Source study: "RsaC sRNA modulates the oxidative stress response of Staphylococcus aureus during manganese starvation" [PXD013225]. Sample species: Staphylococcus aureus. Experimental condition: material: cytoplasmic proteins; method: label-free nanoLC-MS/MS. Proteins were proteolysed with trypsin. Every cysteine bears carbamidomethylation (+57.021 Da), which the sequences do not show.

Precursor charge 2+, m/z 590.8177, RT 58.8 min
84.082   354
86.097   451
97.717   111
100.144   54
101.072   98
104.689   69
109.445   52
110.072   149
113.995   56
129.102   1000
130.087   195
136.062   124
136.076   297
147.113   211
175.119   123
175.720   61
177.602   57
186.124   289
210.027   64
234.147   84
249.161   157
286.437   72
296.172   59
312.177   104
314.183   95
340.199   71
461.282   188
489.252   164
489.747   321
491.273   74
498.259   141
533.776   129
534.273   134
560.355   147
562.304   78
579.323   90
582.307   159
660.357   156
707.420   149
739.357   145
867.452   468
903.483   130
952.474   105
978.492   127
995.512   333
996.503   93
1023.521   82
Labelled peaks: y1 +K at 147.113, y4 +TGR at 461.282, y5 +V at 560.355, y6 +F at 707.420, y7 +C at 867.452, y8 +Q at 995.512, y8 2+ at 498.259, y9 2+ +K at 562.304, b2 +GK at 186.124, b3 +Q at 314.183, y1-H2O at 129.102, y1-NH3 at 130.087, y8-NH3 at 978.492, y8-H2O 2+ at 489.252, y8-NH3 2+ at 489.747, b3-H2O at 296.172, parent-NH3 2+ at 582.307, Imm-K-NH3 at 84.082, Imm-Q at 101.072
Sequence: GKQCFVTGRK
Probability correct: 99%
Competing matches: none in contention
Molecular formula: C50H85N17O14S
Monoisotopic mass: 1179.6183 Da
Precursor mass error: +2.2 ppm
Matched intensity: 58%
Backbone bonds with an ion: 7 of 9
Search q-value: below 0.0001
Protein: Large ribosomal subunit protein bL28 (rpmB, P66152)
Protein's organism: Staphylococcus aureus